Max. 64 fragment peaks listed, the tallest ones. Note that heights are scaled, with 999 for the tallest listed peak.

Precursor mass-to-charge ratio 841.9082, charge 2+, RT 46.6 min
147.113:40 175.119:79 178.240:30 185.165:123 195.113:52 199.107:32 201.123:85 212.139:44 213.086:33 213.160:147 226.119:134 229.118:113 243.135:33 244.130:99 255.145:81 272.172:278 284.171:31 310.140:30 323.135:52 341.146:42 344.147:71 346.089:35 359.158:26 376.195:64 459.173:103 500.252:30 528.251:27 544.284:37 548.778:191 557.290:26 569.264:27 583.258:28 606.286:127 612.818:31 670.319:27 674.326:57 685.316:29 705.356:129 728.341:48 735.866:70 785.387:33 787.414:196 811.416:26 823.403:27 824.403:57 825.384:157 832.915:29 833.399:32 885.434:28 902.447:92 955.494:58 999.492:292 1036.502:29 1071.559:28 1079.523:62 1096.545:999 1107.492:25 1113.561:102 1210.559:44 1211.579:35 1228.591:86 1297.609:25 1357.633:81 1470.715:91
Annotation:
mz,ion
175.119,y1 +R
272.172,y2 +P
674.326,y5 +C[Carbamidomethyl]LE
787.414,y6 +I
902.447,y7 +D
999.492,y8 +P
500.252,y8^2+
1096.545,y9 +P
548.778,y9^2+
612.818,y10^2+ +K
229.118,b2 +LD
344.147,b3 +D
459.173,b4 +D
255.145,y2-NH3
1079.523,y9-NH3
569.264,b5-H2O
201.123,a2
833.399,prec-NH3^2+
195.113,int(PP)
213.086,int(PD)
243.135,int(LE)
244.130,int(DK)
310.140,int(PPD)
346.089,int(DDD)
359.158,int(DDK)
583.258,int(PPDIC[Carbamidomethyl])
Possible sequences: {"LDDDKPPDIC[Carbamidomethyl]LEPR": "99%"}
Monoisotopic mass: 1681.7981 Da; Share of listed intensity explained: 59%; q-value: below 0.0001; Protein's organism: Mus musculus; Neutral mass: 1681.802 Da

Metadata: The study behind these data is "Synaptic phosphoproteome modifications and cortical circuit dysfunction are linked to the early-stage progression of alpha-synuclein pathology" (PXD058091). The sample was taken from Mus musculus. Cortex homogenized in ammonium bicarbonate with inhibitors, acetone precipitated, reduced/alkylated (iodoethanol), barocycler trypsin digestion, C18 desalting, PolyMAC phosphopeptide enrichment; nanoLC C18 160-min gradient, Orbitrap Fusion Lumos DDA HCD. Sample details: strain: C57; material: sensorimotor cortex homogenate; treatment: alpha-synuclein preformed fibrils; time: 3 months post-injection; extract: phosphopeptide enrichment (PolyMAC). The protease used was trypsin. Instrument used: Orbitrap Fusion Lumos. Fragmentation used: HCD.